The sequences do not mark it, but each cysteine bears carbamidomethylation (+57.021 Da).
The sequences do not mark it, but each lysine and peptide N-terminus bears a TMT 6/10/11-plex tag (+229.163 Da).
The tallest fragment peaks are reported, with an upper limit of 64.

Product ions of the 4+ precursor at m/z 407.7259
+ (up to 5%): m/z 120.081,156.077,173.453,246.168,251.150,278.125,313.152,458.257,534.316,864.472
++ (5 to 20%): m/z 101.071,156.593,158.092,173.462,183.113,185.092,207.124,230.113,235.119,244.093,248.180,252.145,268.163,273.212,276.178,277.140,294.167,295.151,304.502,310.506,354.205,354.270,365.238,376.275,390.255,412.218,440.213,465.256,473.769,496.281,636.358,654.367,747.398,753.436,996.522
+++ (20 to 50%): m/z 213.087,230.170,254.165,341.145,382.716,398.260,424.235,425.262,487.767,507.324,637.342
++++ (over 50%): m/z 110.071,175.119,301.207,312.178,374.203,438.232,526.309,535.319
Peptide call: APHPDQVQTLHR (prob. 99%)
Formula: C68[13C]4H115N22[15N]O20; Calculated monoisotopic mass: 1626.8793 Da; Bonds covered: 11 of 11; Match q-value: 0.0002; From protein: Leucine-rich repeat-containing protein 37B (LRRC37B, Q96QE4); Organism: Homo sapiens; Neutral mass: 1626.874 Da; Residues whose order the peaks leave open: none
Peak labels: 535.319 b3, 438.232 b6^2, 374.203 b5^2, 301.207 b1, 110.071 immonium H, 175.119 y1, 312.178 y2, 526.309 y4, 341.145 internal PDQ, 425.262 y3, 398.260 b2, 507.324 a3, 230.170 tag ion, 637.342 y5-NH3, 213.087 internal PD, 487.767 b7^2, 268.163 b3^2, 101.071 immonium Q, 654.367 y5, 295.151 y2-NH3, 230.113 internal QT, 244.093 internal DQ, 273.212 a1, 185.092 internal PD-CO, 207.124 internal PH-CO, 753.436 y6, 440.213 internal PDQV, 636.358 y5-H2O, 158.092 y1-NH3, 747.398 b5, 235.119 internal PH, 156.593 y2^2, 996.522 y8, 294.167 y2-H2O, 251.150 internal LH, 864.472 y7-NH3

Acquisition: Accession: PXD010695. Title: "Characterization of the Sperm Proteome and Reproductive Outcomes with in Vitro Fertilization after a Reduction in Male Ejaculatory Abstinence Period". Sample source (organism): Homo sapiens. Experimental condition: material: sperm from semen; clinical group: normal. The proteins had been digested by trypsin. MS instrument: Orbitrap Fusion | fragmentation: HCD.